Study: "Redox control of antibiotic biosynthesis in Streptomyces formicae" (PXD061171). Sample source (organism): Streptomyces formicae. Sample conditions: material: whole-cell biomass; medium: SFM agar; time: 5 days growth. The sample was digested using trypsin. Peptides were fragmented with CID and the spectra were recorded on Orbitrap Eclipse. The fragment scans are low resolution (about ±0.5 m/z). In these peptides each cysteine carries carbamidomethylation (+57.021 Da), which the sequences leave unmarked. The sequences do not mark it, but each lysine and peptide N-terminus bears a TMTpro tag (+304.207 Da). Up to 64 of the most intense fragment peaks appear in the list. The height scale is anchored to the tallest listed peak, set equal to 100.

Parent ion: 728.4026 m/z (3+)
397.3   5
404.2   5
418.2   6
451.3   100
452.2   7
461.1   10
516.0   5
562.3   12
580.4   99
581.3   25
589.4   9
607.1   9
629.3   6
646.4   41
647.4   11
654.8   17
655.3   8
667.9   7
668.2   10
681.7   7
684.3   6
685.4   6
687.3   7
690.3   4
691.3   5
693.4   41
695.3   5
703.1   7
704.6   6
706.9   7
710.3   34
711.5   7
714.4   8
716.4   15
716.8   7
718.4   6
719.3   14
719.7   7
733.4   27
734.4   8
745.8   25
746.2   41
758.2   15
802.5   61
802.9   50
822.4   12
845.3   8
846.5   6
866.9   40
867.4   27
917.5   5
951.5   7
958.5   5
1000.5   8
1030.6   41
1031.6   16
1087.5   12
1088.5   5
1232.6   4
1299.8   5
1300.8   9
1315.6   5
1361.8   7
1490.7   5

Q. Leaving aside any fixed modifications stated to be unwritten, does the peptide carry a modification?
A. No, none.

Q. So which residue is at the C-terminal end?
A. Lysine (K)

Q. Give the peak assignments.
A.
  451.3 y1
  580.4 y2
  693.4 y3
  822.4 y4
  951.5 y5
  418.2 b1
  646.4 b3
  733.4 b4
  917.5 b6
  1030.6 b7
  516.0 b7++
  1232.6 b9
  1361.8 b10
  1490.7 b11
  746.2 b11++
  802.5 b12++
  866.9 b13++
  562.3 y2-H2O
  452.2 y1 iso1
  581.3 y2 iso1
  647.4 b3 iso1
  734.4 b4 iso1
  1031.6 b7 iso1

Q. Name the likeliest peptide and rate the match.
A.
1. LEVSPSISDEELEK (confident, 99%)

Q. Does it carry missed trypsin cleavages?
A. No missed sites.